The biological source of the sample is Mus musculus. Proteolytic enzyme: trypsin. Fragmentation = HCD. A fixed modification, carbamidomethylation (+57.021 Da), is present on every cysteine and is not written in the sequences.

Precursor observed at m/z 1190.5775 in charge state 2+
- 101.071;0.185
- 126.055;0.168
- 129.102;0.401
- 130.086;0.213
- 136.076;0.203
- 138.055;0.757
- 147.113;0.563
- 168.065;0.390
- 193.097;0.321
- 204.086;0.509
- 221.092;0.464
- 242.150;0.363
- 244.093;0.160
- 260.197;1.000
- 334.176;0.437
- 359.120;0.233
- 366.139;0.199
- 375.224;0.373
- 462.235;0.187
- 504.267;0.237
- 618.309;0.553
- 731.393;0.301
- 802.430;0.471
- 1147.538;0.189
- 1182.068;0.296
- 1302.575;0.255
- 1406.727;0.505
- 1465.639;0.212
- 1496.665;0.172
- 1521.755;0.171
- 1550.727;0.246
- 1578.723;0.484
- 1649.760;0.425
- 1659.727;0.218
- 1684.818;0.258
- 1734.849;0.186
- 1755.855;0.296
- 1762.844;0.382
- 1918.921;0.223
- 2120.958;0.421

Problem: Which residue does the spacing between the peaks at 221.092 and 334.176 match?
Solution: Here the gap is 113.084, a match for leucine or isoleucine (L/I) with its residue mass of 113.084.

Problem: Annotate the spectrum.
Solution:
y2	260.197
y1	147.113
y5	618.309
y12	1406.727
b13	1578.723
y7	802.430
b2	221.092
b3	334.176
b14	1649.760
b18	2120.958
y1-H2O	129.102
b15	1762.844
y3	375.224
int(LQ)	242.150
a2	193.097
y6	731.393
parent-NH3++	1182.068
y15	1755.855
y14	1684.818
b11	1302.575
a13	1550.727
y4	504.267
int(NED)	359.120
y16	1918.921
y1-NH3	130.086
b12	1465.639
imm(Y)	136.076
b4	462.235
a15	1734.849
imm(Q)	101.071
y13	1521.755
int(NE)	244.093

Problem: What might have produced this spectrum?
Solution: GYLQYAYDGRDYIALNEDLK (firm)

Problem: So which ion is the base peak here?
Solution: m/z 260.197 corresponds to y2, i.e. the last 2 residues (LK), charge 1+.

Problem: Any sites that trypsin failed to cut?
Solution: Cleavage was missed after R10, for a total of 1.

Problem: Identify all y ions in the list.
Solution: y1, y2, y3, y4, y5, y6, y7, y12, y13, y14, y15 and y16.